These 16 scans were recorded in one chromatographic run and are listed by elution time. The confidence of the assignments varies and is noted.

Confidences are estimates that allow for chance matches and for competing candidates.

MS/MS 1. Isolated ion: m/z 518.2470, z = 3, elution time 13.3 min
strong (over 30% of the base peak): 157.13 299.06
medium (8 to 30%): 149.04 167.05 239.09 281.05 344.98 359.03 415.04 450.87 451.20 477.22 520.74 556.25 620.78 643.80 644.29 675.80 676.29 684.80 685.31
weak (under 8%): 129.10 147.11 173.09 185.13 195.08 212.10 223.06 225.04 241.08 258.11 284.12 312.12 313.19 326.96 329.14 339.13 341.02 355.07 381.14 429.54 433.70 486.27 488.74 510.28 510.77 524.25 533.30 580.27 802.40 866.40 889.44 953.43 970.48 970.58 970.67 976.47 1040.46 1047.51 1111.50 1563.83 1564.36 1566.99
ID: AIQEASSGEM[Oxidation]TREK - 99%
Theoretical neutral mass: 1551.7199 Da
Bond coverage: 8 of 13
Taxon: Spironucleus salmonicida
Identified fragments: 157.13 (a(2)), 676.29 (y(12)-NH3^2), 520.74 (y(9)^2), 556.25 (y(10)^2), 685.31 (y(12)^2 isotope), 675.80 (y(12)-H2O^2), 620.78 (y(11)^2), 684.80 (y(12)^2), 477.22 (y(8)^2), 185.13 (b(2)), 524.25 (y(10)-CH4SO^2), 802.40 (y(7)-CH4SO), 953.43 (y(8)), 976.47 (y(9)-CH4SO), 866.40 (y(7)), 1111.50 (y(10)), 433.70 (y(7)^2), 1040.46 (y(9)), 889.44 (y(8)-CH4SO), 488.74 (y(9)-CH4SO^2), 533.30 (y(4)), 1047.51 (y(10)-CH4SO), 329.14 (int QEA), 129.10 (y(1)-H2O), 313.19 (b(3)), 147.11 (y(1))

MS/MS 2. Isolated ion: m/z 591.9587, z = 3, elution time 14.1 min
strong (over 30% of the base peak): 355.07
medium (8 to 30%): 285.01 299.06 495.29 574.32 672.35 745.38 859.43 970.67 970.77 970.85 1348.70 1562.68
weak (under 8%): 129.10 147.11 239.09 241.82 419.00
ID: IKEETANENGNGEQIK - 90%
Theoretical neutral mass: 1772.8541 Da
Bond coverage: 5 of 15
Taxon: Spironucleus salmonicida
Identified fragments: 574.32 (y(5)), 745.38 (y(7)), 859.43 (y(8)), 672.35 (b(6)), 147.11 (y(1)), 129.10 (y(1)-H2O)

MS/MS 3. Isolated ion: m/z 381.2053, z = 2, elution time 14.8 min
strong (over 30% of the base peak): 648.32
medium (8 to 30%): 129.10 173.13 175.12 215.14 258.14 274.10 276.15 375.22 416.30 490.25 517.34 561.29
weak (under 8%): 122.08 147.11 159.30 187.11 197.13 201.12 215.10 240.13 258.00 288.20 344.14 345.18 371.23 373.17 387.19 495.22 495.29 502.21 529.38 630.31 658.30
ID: ISADVEK - 98%
Theoretical neutral mass: 760.3967 Da
Bond coverage: 6 of 6
Taxon: Spironucleus salmonicida
Identified fragments: 648.32 (y(6)), 561.29 (y(5)), 258.14 (y(2)-H2O), 274.10 (int SAD), 129.10 (y(1)-H2O), 276.15 (y(2)), 173.13 (a(2)), 375.22 (y(3)), 490.25 (y(4)), 373.17 (int SADV), 630.31 (y(6)-H2O), 201.12 (b(2)), 215.10 (int DV), 147.11 (y(1)), 387.19 (b(4)), 344.14 (int DVE), 187.11 (int DV-CO)

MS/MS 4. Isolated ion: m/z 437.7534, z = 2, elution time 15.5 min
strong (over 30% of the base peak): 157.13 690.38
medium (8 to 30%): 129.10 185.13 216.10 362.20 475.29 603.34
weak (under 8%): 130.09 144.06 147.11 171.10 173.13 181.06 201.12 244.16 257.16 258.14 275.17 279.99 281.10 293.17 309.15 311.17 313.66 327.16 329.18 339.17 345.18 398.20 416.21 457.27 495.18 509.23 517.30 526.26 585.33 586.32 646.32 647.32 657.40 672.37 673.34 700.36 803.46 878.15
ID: ALSQISQK - 99%
Theoretical neutral mass: 873.4920 Da
Bond coverage: 7 of 7
Taxon: Spironucleus salmonicida
Identified fragments: 690.38 (y(6)), 157.13 (a(2)), 362.20 (y(3)), 475.29 (y(4)), 216.10 (int SQ), 185.13 (b(2)), 129.10 (y(1)-H2O), 603.34 (y(5)), 329.18 (int LSQ), 586.32 (y(5)-NH3), 673.34 (y(6)-NH3), 275.17 (y(2)), 258.14 (y(2)-NH3), 147.11 (y(1)), 130.09 (y(1)-NH3), 244.16 (a(3)), 672.37 (y(6)-H2O), 803.46 (y(7)), 311.17 (int LSQ-H2O), 585.33 (y(5)-H2O), 201.12 (int LS), 345.18 (y(3)-NH3), 257.16 (y(2)-H2O), 416.21 (int SQIS), 293.17 (y(5)-H2O^2), 173.13 (int LS-CO), 457.27 (y(4)-H2O)

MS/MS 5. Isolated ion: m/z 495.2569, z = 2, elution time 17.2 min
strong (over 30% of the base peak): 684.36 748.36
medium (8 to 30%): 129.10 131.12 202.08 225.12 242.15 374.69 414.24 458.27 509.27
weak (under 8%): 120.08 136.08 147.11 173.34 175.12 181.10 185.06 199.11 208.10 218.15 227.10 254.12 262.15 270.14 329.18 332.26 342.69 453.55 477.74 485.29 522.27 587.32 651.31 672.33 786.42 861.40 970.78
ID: IQPEM[Oxidation]LSR - 90%
Theoretical neutral mass: 988.5012 Da
Bond coverage: 5 of 7
Taxon: Spironucleus salmonicida
Identified fragments: 684.36 (y(6)-CH4SO), 748.36 (y(6)), 374.69 (y(6)^2), 242.15 (b(2)), 225.12 (b(2)-NH3), 458.27 (y(4)-CH4SO), 175.12 (y(1)), 342.69 (y(6)-CH4SO^2), 227.10 (int PE), 522.27 (y(4)), 587.32 (y(5)-CH4SO), 262.15 (y(2)), 651.31 (y(5)), 199.11 (int PE-CO)

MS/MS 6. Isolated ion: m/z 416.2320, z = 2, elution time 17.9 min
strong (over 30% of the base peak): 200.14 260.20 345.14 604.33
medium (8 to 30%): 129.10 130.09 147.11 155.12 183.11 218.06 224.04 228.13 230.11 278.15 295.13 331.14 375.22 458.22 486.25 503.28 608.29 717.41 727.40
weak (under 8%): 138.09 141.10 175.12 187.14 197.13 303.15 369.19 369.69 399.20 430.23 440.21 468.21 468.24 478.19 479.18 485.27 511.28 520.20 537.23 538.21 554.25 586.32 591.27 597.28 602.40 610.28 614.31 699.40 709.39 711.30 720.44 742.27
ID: NLTQDIK - 98%
Theoretical neutral mass: 830.4498 Da
Bond coverage: 6 of 6
Taxon: Spironucleus salmonicida
Identified fragments: 604.33 (y(5)), 200.14 (a(2)), 260.20 (y(2)), 345.14 (int TQD), 147.11 (y(1)), 129.10 (y(1)-H2O), 375.22 (y(3)), 503.28 (y(4)), 230.11 (int TQ), 130.09 (y(1)-NH3), 458.22 (int LTQD), 228.13 (b(2)), 486.25 (y(4)-NH3), 717.41 (y(6)), 485.27 (y(4)-H2O), 554.25 (b(5)-H2O), 699.40 (y(6)-H2O), 586.32 (y(5)-H2O), 440.21 (b(4)-NH3)

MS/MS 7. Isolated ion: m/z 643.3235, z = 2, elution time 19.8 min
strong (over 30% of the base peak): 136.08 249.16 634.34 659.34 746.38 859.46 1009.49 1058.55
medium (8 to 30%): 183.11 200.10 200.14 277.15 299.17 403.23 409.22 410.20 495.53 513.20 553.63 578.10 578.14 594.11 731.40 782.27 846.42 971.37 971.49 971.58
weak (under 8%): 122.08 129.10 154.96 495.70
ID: YIYDSQIQQK - 85%
Theoretical neutral mass: 1284.6350 Da
Bond coverage: 4 of 9
Taxon: Spironucleus salmonicida
Identified fragments: 249.16 (a(2)), 1009.49 (y(8)), 136.08 (imm(Y)), 731.40 (y(6)), 277.15 (b(2)), 846.42 (y(7)), 403.23 (y(3)), 129.10 (y(1)-H2O)
Apparently also in the isolation window: QVAQLSGGELQR, 2+, precursor 643.35. Ions: 299.17 (b(3)), 659.34 (y(6)), 746.38 (y(7)), 859.46 (y(8)), 1058.55 (y(10))

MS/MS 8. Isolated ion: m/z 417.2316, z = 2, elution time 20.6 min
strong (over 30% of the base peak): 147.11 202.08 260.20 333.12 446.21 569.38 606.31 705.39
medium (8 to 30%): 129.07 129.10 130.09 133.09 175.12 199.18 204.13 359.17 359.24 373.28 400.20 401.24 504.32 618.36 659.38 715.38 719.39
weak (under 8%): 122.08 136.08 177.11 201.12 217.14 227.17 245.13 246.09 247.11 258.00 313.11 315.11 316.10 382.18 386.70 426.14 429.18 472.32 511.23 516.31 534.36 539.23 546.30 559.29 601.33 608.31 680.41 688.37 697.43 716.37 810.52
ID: GASNMLIK - 98%
Theoretical neutral mass: 832.4477 Da
Bond coverage: 6 of 7
Identified fragments: 705.39 (y(6)), 333.12 (int SNM), 147.11 (y(1)), 260.20 (y(2)), 446.21 (int SNML), 129.10 (y(1)-H2O), 129.07 (b(2)), 618.36 (y(5)), 130.09 (y(1)-NH3), 504.32 (y(4)), 373.28 (y(3)), 359.17 (int NML), 688.37 (y(6)-NH3), 601.33 (y(5)-NH3), 315.11 (int SNM-H2O), 313.11 (b(4)-NH3)

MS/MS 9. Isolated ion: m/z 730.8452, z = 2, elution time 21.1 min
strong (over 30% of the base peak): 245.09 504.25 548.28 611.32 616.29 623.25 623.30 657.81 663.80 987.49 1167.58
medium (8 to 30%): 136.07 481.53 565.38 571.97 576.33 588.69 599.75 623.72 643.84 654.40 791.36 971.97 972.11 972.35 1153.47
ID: QTPM[Oxidation]PVQDPEFR - 85%
Theoretical neutral mass: 1459.6766 Da
Bond coverage: 4 of 11
Taxon: Spironucleus salmonicida
Identified fragments: 987.49 (y(8)), 657.81 (y(11)-H2O^2), 548.28 (y(4)), 616.29 (y(10)^2), 1167.58 (y(10)-CH4SO), 791.36 (y(6))

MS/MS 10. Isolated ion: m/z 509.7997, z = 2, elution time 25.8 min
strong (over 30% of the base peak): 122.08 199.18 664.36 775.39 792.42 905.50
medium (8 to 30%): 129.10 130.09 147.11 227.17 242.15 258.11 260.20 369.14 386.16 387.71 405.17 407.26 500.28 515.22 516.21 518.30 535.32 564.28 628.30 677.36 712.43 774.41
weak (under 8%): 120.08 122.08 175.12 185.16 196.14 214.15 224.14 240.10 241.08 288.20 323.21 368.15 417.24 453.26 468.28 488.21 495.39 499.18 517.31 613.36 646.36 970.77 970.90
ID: LLQEQFLK - 99%
Theoretical neutral mass: 1017.5859 Da
Bond coverage: 7 of 7
Taxon: Spironucleus salmonicida
Identified fragments: 199.18 (a(2)), 792.42 (y(6)), 775.39 (y(6)-NH3), 664.36 (y(5)), 905.50 (y(7)), 407.26 (y(3)), 387.71 (y(6)-H2O^2), 535.32 (y(4)), 227.17 (b(2)), 774.41 (y(6)-H2O), 147.11 (y(1)), 386.16 (int QEQ), 130.09 (y(1)-NH3), 260.20 (y(2)), 258.11 (int QE), 405.17 (int EQF), 518.30 (y(4)-NH3), 129.10 (y(1)-H2O), 242.15 (int LQ), 120.08 (imm(F)), 646.36 (y(5)-H2O), 240.10 (int QE-H2O), 517.31 (y(4)-H2O), 368.15 (int QEQ-H2O), 453.26 (y(7)^2), 214.15 (int LQ-CO)

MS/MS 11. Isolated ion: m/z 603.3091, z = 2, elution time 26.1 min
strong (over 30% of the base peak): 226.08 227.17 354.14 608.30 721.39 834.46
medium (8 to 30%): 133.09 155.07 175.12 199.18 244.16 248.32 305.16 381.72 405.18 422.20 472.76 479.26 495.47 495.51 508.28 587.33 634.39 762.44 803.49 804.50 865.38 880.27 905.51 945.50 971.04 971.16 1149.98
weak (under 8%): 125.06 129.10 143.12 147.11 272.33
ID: ENQILENFAK - 95%
Theoretical neutral mass: 1204.6088 Da
Bond coverage: 5 of 9
Taxon: Spironucleus salmonicida
Identified fragments: 721.39 (y(6)), 834.46 (y(7)), 354.14 (b(3)-H2O), 227.17 (int IL), 608.30 (y(5)), 226.08 (b(2)-H2O), 945.50 (y(8)-NH3), 479.26 (y(4)), 472.76 (y(8)-H2O^2), 199.18 (int IL-CO), 147.11 (y(1)), 129.10 (y(1)-H2O)

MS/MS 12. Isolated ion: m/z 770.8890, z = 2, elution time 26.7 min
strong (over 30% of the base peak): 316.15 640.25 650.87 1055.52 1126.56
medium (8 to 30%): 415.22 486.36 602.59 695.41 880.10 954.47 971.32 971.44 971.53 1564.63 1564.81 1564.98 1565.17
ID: SDLVATSSEDYLIK - 90%
Theoretical neutral mass: 1539.7668 Da
Bond coverage: 4 of 13
Taxon: Spironucleus salmonicida
Identified fragments: 1126.56 (y(10)), 1055.52 (y(9)), 316.15 (b(3)), 954.47 (y(8)), 415.22 (b(4))

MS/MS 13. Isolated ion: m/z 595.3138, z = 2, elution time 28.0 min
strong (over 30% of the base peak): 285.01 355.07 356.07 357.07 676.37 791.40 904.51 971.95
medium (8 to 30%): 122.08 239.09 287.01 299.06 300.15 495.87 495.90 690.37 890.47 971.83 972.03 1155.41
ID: ADLVDSPIGFR - 90%
Theoretical neutral mass: 1188.6139 Da
Bond coverage: 3 of 10
Taxon: Spironucleus salmonicida
Identified fragments: 791.40 (y(7)), 676.37 (y(6)), 300.15 (b(3)), 890.47 (y(8))

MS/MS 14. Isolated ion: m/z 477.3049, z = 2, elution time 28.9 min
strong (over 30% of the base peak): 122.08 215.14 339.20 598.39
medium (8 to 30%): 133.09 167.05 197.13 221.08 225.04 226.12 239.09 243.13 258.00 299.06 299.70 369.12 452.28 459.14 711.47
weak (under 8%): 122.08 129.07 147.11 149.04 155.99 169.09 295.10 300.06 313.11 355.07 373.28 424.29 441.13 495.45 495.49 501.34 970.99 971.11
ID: EILPQLIK - 85%
Theoretical neutral mass: 952.5957 Da
Bond coverage: 5 of 7
Taxon: Spironucleus salmonicida
Identified fragments: 598.39 (y(5)), 215.14 (a(2)), 339.20 (int LPQ), 711.47 (y(6)), 299.70 (y(5)^2), 452.28 (int ILPQ), 243.13 (b(2)), 373.28 (y(3)), 501.34 (y(4)), 147.11 (y(1))

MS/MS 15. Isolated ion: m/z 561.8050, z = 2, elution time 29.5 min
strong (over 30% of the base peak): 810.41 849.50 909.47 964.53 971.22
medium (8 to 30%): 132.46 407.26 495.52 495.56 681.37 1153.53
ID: ASDSELILFK - 90%
Theoretical neutral mass: 1121.5968 Da
Bond coverage: 3 of 9
Taxon: Spironucleus salmonicida
Identified fragments: 964.53 (y(8)), 849.50 (y(7)), 407.26 (y(3))

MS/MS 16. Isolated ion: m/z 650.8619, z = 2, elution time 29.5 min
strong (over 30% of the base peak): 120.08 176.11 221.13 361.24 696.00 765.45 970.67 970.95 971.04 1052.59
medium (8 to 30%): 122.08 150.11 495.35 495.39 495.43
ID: FTSSLYQLTLK - 80%
Identified fragments: 1052.59 (y(9)), 765.45 (y(6)), 120.08 (imm(F)), 221.13 (a(2)), 361.24 (y(3))

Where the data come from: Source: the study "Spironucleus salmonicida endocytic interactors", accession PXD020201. Species of origin: Spironucleus salmonicida. The study looks at the endocytic system of Giardia lamblia and related metamonads, including clathrin heavy chain (CHC) and light chain across lineages. For Spironucleus salmonicida, HA-tagged CHC interactors were identified by native (non-cross-linked) co-immunoprecipitation, with co-IPs from non-transgenic wild-type parasites as controls. Sample details: extract: native anti-HA co-immunoprecipitation eluate. Proteins were digested with trypsin. Instrument: Orbitrap Fusion Lumos.